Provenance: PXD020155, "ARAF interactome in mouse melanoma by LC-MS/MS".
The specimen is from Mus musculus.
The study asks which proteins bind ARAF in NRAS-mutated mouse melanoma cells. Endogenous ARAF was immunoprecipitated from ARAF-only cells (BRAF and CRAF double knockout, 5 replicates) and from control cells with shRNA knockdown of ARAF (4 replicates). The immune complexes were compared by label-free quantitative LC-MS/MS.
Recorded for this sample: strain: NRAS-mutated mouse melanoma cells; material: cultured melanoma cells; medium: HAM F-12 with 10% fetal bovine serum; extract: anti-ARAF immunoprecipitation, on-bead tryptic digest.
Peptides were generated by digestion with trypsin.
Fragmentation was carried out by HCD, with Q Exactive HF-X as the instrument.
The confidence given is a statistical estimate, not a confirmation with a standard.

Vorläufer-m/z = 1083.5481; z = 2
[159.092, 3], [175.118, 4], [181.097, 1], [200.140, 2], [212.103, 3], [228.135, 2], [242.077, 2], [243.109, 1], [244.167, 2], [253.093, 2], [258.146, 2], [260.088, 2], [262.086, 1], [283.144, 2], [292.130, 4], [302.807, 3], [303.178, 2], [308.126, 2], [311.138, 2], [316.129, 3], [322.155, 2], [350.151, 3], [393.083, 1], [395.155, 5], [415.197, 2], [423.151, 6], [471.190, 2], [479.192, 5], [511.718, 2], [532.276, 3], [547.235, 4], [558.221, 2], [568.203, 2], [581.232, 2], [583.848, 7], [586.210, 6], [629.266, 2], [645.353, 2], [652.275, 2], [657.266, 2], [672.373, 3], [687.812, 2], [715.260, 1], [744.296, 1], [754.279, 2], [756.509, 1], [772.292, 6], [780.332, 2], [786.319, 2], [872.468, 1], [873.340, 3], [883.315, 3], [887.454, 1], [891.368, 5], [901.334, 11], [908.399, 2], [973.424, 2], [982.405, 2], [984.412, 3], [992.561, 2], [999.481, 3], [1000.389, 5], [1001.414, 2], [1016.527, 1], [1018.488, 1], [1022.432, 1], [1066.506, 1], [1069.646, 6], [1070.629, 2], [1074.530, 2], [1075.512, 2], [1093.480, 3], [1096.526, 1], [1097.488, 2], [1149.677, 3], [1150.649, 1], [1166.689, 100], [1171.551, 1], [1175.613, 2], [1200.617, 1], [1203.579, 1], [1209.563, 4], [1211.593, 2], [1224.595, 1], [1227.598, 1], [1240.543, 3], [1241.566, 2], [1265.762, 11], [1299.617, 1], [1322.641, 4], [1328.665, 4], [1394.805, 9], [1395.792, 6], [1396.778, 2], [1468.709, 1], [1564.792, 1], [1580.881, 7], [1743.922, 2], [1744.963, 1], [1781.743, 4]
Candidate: DSGYYWEVPPSEVQLLKR
Conf.: secure
Mods: none
Theoretical neutral mass: 2165.0793 Da
Precursor mass error: +1.1 ppm
Matched intensity: 64%
Bonds covered: 9 of 17
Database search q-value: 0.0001
Protein: Serine/threonine-protein kinase A-Raf (Araf, P04627)
Protein's organism: Mus musculus
Measured neutral mass: 2165.082 Da
Residues the ladder does not order: D1-G3, P10-E12, V13-K17
Interpreted peaks:
y1	175.12
y6	756.51
y9	1069.65
y10	1166.69
y10++	583.85
y11	1265.76
y12	1394.81
y13	1580.88
y14	1743.92
y14++	872.47
b3	260.09
b4	423.15
b5	586.21
b6	772.29
b7	901.33
b8	1000.39
y10-NH3	1149.68
b3-H2O	242.08
b5-H2O	568.20
b6-H2O	754.28
b7-H2O	883.32
b8-H2O	982.41
a4	395.16
a5	558.22
a6	744.30
a7	873.34
prec-H2O++	1074.53
int(VQ-CO)	200.14
int(VQ)	228.14
int(SGY)	308.13
int(WE)	316.13
int(YW-CO)	322.16
int(YW)	350.15
int(WEV)	415.20
int(SGYY)	471.19
int(YWE)	479.19
Imm-W	159.09